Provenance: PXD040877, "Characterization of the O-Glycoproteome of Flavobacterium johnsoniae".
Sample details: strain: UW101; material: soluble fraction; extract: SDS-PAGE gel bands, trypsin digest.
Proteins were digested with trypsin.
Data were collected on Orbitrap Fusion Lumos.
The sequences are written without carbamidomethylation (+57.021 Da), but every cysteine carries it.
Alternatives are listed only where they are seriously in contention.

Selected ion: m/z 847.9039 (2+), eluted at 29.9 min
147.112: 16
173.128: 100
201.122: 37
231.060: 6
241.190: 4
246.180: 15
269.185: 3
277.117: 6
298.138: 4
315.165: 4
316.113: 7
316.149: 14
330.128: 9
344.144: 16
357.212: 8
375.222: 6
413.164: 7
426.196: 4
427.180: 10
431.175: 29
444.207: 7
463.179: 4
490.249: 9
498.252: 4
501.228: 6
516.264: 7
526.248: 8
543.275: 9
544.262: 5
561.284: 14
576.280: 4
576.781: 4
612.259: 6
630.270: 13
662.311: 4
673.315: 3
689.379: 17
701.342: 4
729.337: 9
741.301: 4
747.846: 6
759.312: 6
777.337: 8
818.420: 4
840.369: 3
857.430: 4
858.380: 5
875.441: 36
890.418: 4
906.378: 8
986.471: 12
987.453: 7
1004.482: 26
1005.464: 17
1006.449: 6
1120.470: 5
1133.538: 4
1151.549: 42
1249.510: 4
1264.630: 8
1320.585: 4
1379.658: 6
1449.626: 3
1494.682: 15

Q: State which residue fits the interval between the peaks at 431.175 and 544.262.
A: The spacing comes out at 113.087. That corresponds to leucine or isoleucine (L/I), residue mass 113.084.

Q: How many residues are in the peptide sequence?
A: It has 15 residues.

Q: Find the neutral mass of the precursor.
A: 1693.793 Da, the result of (m/z minus 1.00728) times 2.

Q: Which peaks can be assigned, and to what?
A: 147.112: y1 +K; 246.180: y2 +V; 375.222: y3 +E; 490.249: y4 +D; 561.284: y5 +A; 689.379: y6 +K; 818.420: y7 +E; 875.441: y8 +G; 1004.482: y9 +E; 1151.549: y10 +F; 576.280: y10++; 1264.630: y11 +L; 1379.658: y12 +D; 1494.682: y13 +D; 747.846: y13++; 201.122: b2 +TV; 316.149: b3 +D; 431.175: b4 +D; 544.262: b5 +L; 1320.585: b12; 1449.626: b13 +E; 357.212: y3-H2O; 543.275: y5-H2O; 857.430: y8-H2O; 986.471: y9-H2O; 987.453: y9-NH3; 1133.538: y10-H2O; 298.138: b3-H2O; 413.164: b4-H2O; 526.248: b5-H2O; 673.315: b6-H2O; 173.128: a2; 516.264: a5; 231.060: int(DD); 277.117: int(FE); 315.165: int(GEK); 316.113: int(EGE); 330.128: int(VDD); 344.144: int(DDL); 444.207: int(EGEK); 463.179: int(FEGE); 576.781: y10++ iso1

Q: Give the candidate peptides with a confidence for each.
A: TVDDLFEGEKADEVK (confidence 99%)

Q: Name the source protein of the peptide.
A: Hemoglobin (Fjoh_4054, A5FCK0), residues 93 to 107.